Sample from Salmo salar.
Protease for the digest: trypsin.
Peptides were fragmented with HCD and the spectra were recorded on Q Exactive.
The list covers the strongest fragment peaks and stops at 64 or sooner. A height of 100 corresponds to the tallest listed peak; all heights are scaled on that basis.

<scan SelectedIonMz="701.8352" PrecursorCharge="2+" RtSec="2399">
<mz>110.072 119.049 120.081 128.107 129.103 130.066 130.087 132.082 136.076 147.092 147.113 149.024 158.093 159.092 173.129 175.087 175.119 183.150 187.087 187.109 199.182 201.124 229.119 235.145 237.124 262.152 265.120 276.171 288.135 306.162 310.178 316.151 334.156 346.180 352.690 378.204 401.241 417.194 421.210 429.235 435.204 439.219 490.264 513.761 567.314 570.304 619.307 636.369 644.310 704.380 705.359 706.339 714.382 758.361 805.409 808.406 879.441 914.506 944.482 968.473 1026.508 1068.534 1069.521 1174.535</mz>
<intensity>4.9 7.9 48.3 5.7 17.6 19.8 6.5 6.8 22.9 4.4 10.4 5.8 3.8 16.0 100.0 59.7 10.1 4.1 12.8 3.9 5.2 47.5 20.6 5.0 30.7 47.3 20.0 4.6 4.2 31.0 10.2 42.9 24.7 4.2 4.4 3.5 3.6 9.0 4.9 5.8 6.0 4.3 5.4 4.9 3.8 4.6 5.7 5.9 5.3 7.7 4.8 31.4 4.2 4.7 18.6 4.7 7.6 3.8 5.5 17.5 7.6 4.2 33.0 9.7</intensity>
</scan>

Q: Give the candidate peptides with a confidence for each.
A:
* FWTYVSEIN[Deamidated]SR | confident

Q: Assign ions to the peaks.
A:
175.119 y1
262.152 y2
490.264 y4
619.307 y5
706.339 y6
805.409 y7
968.473 y8
1069.521 y9
334.156 b2
435.204 b3
158.093 y1-NH3
417.194 b3-H2O
306.162 a2
316.151 internal-VSE
429.235 internal-VSEI
120.081 immonium F
136.076 immonium Y
159.092 immonium W

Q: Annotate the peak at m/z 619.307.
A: That's y5 at m/z 619.307, in other words the last 5 residues (EINSR), charge 1+.

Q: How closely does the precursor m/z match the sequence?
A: The m/z calculates to 701.8355, so the error is -0.5 ppm.

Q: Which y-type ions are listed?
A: y1, y2, y4, y5, y6, y7, y8 and y9.